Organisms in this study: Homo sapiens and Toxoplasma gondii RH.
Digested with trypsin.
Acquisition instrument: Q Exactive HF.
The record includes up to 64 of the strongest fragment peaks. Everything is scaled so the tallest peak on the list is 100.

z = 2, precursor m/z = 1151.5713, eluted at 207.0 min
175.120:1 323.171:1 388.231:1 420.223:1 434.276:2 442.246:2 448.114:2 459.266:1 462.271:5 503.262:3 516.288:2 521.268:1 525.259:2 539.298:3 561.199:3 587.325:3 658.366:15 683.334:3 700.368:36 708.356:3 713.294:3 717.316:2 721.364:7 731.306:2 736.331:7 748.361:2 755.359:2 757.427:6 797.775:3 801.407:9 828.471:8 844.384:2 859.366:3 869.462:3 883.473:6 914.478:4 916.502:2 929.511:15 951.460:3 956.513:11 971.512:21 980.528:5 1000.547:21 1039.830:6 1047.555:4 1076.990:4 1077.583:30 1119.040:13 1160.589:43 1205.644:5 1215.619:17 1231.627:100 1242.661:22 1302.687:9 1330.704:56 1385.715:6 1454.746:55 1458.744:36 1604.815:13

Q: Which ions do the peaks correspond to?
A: 175.120 y1, 388.231 y4, 459.266 y5, 516.288 y6, 587.325 y7, 658.366 y8, 757.427 y9, 828.471 y10, 929.511 y11, 1000.547 y12, 1160.589 y13, 1231.627 y14, 1330.704 y15, 1458.744 y16, 731.306 b7, 844.384 b8, 442.246 y5-NH3, 721.364 y16-NH3(2+), 713.294 b7-H2O, 448.114 internal GDC[+57.0215]D

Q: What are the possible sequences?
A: GLIGDC[+57.0215]DLQVAC[+57.0215]ATAVAAGAAAAR [99%]

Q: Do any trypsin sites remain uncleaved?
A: No missed sites.

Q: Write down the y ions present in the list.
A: y1, y4, y5, y6, y7, y8, y9, y10, y11, y12, y13, y14, y15 and y16.